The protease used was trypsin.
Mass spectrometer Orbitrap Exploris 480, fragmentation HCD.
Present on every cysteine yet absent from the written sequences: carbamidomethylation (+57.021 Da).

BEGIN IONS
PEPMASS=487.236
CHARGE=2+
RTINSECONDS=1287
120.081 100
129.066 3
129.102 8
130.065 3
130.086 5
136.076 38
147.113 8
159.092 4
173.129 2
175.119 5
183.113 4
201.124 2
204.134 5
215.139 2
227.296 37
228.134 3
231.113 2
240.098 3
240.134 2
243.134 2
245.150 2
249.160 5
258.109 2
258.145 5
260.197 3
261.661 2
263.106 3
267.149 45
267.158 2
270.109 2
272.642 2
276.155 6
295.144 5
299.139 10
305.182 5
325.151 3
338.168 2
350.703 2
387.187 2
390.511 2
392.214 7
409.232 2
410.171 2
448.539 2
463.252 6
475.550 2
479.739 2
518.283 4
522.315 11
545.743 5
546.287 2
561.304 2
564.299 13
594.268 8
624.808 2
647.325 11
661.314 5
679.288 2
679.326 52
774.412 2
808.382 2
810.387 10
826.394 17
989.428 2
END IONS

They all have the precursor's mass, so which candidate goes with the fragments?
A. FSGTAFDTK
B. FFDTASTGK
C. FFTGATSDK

Answer: B
Match counts for b and y ions: 2 for A, 10 for B and 4 for C.

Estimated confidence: very high, 99%
Peaks accounted for: imm F at 120.081; y1-H2O at 129.102; y1-NH3 at 130.086; y1 at 147.113; y2 at 204.134; a2 at 267.149; b2 at 295.144; y3 at 305.182; y4 at 392.214; b3 at 410.171; y5 at 463.252; y6-H2O at 546.287; y6 at 564.299; y7-H2O at 661.314; y7 at 679.326; y8-H2O at 808.382; y8 at 826.394